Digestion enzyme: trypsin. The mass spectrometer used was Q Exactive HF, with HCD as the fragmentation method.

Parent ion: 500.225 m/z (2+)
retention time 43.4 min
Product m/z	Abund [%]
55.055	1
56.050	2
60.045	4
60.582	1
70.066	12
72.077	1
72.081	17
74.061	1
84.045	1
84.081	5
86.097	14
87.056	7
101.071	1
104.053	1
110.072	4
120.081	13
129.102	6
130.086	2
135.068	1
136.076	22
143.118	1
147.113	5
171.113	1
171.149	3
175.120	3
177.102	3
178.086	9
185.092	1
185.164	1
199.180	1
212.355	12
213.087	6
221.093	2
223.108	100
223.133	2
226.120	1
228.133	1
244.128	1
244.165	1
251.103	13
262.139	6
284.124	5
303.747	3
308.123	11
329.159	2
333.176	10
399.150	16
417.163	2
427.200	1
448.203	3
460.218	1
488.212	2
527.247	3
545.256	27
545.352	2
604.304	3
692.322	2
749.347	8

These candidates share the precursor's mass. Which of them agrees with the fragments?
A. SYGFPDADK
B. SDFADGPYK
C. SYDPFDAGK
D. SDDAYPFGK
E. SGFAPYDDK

The answer is A, SYGFPDADK.

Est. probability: 99%
Peak identities:
60.05 → a1
70.07 → immonium P
84.08 → immonium K-NH3
120.08 → immonium F
129.10 → y1-H2O
130.09 → y1-NH3
136.08 → immonium Y
147.11 → y1
185.09 → internal PD-CO
213.09 → internal PD
221.09 → internal YG
223.11 → a2
244.13 → y2-H2O
251.10 → b2
262.14 → y2
284.12 → internal PDA
308.12 → b3
333.18 → y3
399.15 → internal PDAD
448.20 → y4
527.25 → y5-H2O
545.26 → y5
692.32 → y6
749.35 → y7